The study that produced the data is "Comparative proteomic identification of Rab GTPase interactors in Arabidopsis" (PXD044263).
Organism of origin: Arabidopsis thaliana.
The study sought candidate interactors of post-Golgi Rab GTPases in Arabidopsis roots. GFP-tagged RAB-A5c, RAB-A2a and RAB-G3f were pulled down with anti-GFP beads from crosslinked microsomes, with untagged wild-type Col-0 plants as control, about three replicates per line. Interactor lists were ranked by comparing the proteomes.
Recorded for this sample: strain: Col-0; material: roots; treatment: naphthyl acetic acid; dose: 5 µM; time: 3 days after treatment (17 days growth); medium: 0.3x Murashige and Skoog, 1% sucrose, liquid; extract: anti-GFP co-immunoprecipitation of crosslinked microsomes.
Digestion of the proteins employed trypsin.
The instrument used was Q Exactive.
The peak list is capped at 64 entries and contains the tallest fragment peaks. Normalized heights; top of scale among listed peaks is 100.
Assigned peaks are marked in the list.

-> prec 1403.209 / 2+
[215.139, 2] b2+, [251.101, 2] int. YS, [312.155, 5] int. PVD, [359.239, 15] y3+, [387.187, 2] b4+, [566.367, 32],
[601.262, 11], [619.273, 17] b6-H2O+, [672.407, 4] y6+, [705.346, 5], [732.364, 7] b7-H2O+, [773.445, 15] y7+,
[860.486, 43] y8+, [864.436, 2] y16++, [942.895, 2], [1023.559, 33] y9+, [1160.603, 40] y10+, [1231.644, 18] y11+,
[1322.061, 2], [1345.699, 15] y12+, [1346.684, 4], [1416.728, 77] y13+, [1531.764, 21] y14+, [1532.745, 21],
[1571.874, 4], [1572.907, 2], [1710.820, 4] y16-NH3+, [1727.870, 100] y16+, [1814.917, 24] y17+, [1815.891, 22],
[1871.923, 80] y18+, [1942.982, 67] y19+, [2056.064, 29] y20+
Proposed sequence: TIGDYSLLAGSPVDANAHYSTALELAR
ID confidence: confident
Modifications: none
Molecular formula: C123H193N33O42
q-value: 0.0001
Neutral mass: 2804.403 Da